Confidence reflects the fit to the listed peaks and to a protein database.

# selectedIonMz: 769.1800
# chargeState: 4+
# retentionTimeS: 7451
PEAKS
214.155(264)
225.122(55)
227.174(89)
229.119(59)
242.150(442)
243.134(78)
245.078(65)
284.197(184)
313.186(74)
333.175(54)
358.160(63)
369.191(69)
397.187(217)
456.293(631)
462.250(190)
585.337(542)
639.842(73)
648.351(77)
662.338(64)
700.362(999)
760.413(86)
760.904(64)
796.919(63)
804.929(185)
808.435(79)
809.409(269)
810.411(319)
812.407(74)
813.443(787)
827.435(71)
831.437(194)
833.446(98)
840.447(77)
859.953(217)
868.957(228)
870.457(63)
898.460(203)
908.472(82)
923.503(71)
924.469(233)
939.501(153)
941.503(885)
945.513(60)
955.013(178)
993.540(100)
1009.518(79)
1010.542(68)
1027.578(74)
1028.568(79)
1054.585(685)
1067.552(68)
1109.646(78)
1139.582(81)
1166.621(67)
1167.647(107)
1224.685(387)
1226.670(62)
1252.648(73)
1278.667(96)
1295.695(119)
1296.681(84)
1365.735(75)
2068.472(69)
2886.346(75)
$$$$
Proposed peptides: {"QIALALRDEVADLEAAGIGIIQIDEPALR": "99%"}
Error: +2.9 ppm
Explained intensity: 74%
Cleavages seen: 15 of 28
From protein: 5-methyltetrahydropteroyltriglutamate--homocysteine methyltransferase (metE, Q8X8L5)
Measured neutral mass: 3072.691 Da
Order not shown by the fragments: Q1-I2, L4-V10, A11-D12, E14-A15, G19-I20, P26-R29
Peak assignments: {"a2": 214.155, "b2-NH3": 225.122, "II internal": 227.174, "EV internal": 229.119, "b2": 242.150, "LE internal": 243.134, "DE internal": 245.078, "IGI internal": 284.197, "b3": 313.186, "DLE internal": 358.160, "y4": 456.293, "y8-H2O++": 462.250, "y5": 585.337, "b12-NH3++": 639.842, "b12++": 648.351, "y6": 700.362, "b14-H2O++": 760.413, "b14-NH3++": 760.904, "b15++": 804.929, "y7": 813.443, "b16-H2O++": 831.437, "y16++": 833.446, "b16++": 840.447, "b17-H2O++": 859.953, "b17++": 868.957, "y8-H2O": 923.503, "y8-NH3": 924.469, "y8": 941.503, "b19-NH3++": 945.513, "b9-NH3": 993.540, "b20++": 1010.542, "y9": 1054.585, "b10": 1109.646, "y11": 1224.685, "b12-NH3": 1278.667, "b12": 1295.695}

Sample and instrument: The biological source of the sample is Escherichia coli. Sample details: strain: K-12; material: cell pellet; medium: M9 minimal medium with glucose. The peptides result from digestion with trypsin. Instrument: Q Exactive Plus; fragmentation: HCD.